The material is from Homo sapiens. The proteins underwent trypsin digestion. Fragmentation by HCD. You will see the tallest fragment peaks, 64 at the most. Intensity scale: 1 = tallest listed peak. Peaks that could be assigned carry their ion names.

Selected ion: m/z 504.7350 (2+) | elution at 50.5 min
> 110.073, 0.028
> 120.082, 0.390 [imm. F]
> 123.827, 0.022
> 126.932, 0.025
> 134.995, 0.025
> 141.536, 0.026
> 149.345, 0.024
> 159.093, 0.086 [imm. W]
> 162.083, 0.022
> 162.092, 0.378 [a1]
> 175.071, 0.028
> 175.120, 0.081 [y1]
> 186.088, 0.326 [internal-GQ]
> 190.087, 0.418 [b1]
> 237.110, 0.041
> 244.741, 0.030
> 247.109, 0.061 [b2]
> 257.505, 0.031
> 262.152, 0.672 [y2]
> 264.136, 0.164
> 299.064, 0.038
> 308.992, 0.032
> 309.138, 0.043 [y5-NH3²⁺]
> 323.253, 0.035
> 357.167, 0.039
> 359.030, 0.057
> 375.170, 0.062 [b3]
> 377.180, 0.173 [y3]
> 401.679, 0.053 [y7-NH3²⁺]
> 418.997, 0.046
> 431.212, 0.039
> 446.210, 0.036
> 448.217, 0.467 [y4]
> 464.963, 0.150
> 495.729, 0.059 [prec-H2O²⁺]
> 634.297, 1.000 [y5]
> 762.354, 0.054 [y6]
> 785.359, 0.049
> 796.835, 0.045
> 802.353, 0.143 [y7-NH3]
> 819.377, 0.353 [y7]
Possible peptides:
1) [+42.0106]-FGQWADSR | 99%
Modified residues: acetylation on the N-terminus; Molecular formula: C45H61N13O14; Bonds covered: 7 of 7; Precursor neutral mass: 1007.455 Da; Order not shown by the fragments: none